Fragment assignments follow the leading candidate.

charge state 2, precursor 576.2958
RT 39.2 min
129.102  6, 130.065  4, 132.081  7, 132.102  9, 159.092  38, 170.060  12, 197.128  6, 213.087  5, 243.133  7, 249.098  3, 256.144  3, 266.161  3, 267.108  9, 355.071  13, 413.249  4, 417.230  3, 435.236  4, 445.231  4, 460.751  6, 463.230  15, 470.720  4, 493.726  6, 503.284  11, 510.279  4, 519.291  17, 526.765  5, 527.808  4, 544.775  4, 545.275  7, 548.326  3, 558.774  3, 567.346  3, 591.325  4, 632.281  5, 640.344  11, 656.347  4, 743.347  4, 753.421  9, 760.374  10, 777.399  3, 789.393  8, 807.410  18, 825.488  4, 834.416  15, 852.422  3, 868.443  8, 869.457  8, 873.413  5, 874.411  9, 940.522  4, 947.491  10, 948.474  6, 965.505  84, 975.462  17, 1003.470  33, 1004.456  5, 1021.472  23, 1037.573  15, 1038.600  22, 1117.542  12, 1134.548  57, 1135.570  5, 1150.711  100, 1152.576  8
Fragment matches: 132.102 y1, 503.284 y4, 640.344 y5, 753.421 y6, 868.443 y7, 965.505 y8, 777.399 b6, 243.133 y2-H2O, 947.491 y8-H2O, 948.474 y8-NH3, 760.374 b6-NH3, 874.411 b7-NH3, 1003.470 b8-NH3, 256.144 a2, 463.230 internal PDLH, 591.325 internal PDLHK, 159.092 imm W
Proposed peptide: WPDLHKNEL
Conf.: 99%
PTMs: none
Chemical formula: C53H78N14O15
Calculated mass: 1150.5771 Da
Explained intensity: 36%
Bond coverage: 7 of 8
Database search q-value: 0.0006
Protein match: Mothers against decapentaplegic homolog 4 (SMAD4, Q13485)
Order not shown by the fragments: N7-E8

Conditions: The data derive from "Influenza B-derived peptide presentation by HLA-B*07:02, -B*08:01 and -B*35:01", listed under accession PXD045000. organism=Homo sapiens. Sample details: strain: C1R.B*07:02; material: B-lymphoblastoid cells; genotype: transfected with HLA-B*07:02; treatment: uninfected; extract: HLA class I peptides immunopurified with W6/32 antibody; fraction: pool 8. Protease digestion: not performed. What were the spectra measured on? Q Exactive.